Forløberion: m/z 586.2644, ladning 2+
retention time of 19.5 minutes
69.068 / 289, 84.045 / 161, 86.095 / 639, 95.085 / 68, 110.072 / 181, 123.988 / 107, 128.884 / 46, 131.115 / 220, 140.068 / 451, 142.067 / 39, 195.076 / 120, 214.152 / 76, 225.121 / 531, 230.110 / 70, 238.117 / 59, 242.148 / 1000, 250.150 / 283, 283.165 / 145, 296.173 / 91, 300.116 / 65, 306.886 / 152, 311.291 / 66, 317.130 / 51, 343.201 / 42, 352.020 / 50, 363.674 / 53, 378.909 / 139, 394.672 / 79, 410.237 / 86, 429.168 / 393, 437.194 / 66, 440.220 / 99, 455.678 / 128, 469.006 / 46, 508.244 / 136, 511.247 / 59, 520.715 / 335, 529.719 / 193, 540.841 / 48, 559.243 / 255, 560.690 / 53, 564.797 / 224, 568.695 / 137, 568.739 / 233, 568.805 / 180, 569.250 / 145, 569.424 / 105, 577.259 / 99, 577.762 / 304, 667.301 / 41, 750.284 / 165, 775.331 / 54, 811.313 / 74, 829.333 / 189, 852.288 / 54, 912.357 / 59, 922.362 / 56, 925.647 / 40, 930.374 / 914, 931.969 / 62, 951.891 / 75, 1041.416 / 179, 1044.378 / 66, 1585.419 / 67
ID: IQTDADVHGDT
Conf.: leaning
Fragment assignments:
imm. Q-NH3	84.045
imm. L/I	86.095
imm. H	110.072
a2	214.152
b2-NH3	225.121
int QT	230.110
b2	242.148
b3	343.201
y4	429.168
b4-H2O	440.220
b5-H2O	511.247
y10-H2O²⁺	520.715
y10²⁺	529.719
prec-H2O²⁺	577.259
prec-NH3²⁺	577.762
y8-H2O	811.313
y8	829.333
y9-H2O	912.357
y9	930.374
y10-NH3	1041.416

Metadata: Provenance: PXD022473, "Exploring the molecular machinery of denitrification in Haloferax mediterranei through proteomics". This one is from Haloferax mediterranei ATCC 33500. The sample: strain: R-4 (ATCC 33500); material: membrane fraction (detergent micelles); genotype: wild type; treatment: anaerobic with 50 mM nitrate (denitrifying); time: 6 days anaerobic incubation; medium: 20% salt water with 0.5% yeast extract; extract: Triton X-100 solubilised membrane proteins; method: reversed-phase peptide LC, positive ESI QTOF, Auto MS/MS. The peptides result from digestion with trypsin. Fragmentation type: CID.